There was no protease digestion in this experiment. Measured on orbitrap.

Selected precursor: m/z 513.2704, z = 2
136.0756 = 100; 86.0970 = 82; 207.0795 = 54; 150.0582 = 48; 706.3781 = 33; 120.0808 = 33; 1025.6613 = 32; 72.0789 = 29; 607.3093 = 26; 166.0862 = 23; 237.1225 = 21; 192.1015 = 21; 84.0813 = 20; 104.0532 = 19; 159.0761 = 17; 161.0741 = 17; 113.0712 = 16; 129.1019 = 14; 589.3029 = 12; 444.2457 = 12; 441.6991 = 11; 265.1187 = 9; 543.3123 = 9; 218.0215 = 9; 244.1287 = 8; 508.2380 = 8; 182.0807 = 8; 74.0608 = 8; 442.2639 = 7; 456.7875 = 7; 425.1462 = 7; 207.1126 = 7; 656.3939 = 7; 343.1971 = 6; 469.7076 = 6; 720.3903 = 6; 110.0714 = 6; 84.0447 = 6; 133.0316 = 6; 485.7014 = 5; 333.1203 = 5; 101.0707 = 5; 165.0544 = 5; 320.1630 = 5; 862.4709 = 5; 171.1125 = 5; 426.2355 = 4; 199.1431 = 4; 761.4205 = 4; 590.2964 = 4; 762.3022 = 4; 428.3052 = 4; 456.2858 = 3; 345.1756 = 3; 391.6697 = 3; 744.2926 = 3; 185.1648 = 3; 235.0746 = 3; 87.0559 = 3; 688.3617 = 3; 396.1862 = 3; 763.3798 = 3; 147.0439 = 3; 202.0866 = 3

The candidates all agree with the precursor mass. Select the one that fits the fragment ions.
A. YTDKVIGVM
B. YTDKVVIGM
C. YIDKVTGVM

Option B. Matched ions (b and y): 7 for A, 9 for B and 3 for C.

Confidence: 99%
Ions assigned:
- y1, 150.0582
- y2, 207.0795
- y3, 320.1630
- y7, 761.4205
- y8, 862.4709
- b2, 265.1187
- b4, 508.2380
- b5, 607.3093
- b6, 706.3781
- b5-18, 589.3029
- b6-18, 688.3617
- b6-17(2+), 345.1756
- a2, 237.1225
- int IG, 171.1125
- int VV, 199.1431
- int DK, 244.1287
- int DKV, 343.1971
- int DKVV, 442.2639
- int TDKV, 444.2457
- imm V, 72.0789
- imm T, 74.0608
- imm K-17, 84.0813
- imm L/I, 86.0970
- imm M, 104.0532
- imm Y, 136.0756